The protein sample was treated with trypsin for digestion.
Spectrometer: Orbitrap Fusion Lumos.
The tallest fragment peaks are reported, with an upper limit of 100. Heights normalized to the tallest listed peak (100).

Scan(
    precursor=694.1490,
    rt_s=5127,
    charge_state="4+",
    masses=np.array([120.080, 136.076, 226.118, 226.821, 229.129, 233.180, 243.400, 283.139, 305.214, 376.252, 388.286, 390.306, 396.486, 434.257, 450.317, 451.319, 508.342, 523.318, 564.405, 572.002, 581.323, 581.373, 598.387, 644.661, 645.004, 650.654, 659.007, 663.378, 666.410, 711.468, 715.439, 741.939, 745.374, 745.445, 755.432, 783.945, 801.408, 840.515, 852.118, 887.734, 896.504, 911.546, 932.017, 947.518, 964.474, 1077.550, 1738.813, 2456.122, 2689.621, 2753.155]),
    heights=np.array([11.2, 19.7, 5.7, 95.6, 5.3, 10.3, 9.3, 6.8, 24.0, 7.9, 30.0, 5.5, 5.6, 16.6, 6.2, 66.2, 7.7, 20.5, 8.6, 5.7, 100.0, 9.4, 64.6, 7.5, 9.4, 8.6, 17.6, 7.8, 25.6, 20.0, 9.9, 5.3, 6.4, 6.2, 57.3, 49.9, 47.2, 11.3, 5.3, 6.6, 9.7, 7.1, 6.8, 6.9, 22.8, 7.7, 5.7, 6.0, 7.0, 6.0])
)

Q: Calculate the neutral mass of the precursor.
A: 2772.567 Da. Working: subtract the proton mass 1.00728 from the m/z, then multiply by 4.

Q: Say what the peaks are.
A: y1 +K[TMTpro] at 451.319; y2 +F at 598.387; y3 +I at 711.468; y4 +E at 840.515; y5 +A at 911.546; b1 +[TMTpro]-A at 376.252; b2 +F at 523.318; b4 +YD at 801.408; b5 +Y at 964.474; b6 +L at 1077.550; b7++ +K[TMTpro] at 755.432; b8++ +G at 783.945; b10++ +PQ at 896.504; b11++ +A at 932.017; internal PQ at 226.118; internal GPQ at 283.139; internal K[TMTpro]GPQ at 715.439; immonium F at 120.080; immonium Y at 136.076; whole tag at 305.214

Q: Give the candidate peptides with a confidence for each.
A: [TMTpro]-AFYDYLK[TMTpro]GPQAAEIFK[TMTpro]
Assignment confidence: 99%

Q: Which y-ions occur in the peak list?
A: y1, y2, y3, y4 and y5.

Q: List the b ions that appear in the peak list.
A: b1, b2, b4, b5, b6, b7, b8, b10 and b11.

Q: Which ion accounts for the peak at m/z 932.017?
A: The identity of the m/z 932.017 peak is b11++: the first 11 residues (AFYDYLKGPQA), charge 2+.